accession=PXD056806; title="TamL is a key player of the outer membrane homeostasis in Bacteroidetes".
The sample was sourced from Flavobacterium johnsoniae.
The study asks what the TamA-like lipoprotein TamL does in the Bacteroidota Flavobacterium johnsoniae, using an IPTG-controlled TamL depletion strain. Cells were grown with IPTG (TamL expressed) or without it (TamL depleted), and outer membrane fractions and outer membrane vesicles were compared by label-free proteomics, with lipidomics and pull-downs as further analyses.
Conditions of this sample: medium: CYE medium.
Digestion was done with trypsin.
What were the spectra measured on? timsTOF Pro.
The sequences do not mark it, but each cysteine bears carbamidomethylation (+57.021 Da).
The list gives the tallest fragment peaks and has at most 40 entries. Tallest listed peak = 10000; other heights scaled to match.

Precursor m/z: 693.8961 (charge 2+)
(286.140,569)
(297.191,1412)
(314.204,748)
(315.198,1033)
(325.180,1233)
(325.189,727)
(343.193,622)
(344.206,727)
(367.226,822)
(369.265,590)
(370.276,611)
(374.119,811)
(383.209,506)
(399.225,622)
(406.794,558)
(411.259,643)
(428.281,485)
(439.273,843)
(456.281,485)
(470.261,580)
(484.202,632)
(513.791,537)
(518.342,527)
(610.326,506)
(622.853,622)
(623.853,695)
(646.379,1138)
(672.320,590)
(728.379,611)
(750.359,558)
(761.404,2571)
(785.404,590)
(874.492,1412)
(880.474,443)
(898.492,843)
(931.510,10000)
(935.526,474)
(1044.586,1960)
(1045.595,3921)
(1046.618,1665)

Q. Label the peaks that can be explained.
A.
646.379 y5+
761.404 y6+
874.492 y7+
931.510 y8+
1044.586 y9+
622.853 y11++
343.193 b4+
456.281 b5+
513.791 y9-H2O++
325.189 b4-H2O+
286.140 int GID
374.119 int DEE
399.225 int IGID

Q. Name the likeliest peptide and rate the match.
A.
- AASIIGIDEEKIK (confident, 99%)

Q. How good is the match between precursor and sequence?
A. Calculated m/z: 693.8956; error: +0.8 ppm.

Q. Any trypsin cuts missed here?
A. Count: 1. Location: after K11.

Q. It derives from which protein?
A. RagB/SusD domain protein (Fjoh_0781, A5FLV9), residues 348 to 360.

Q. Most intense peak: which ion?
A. The signal at m/z 931.510 corresponds to y8+, namely the last 8 residues (GIDEEKIK), charge 1+.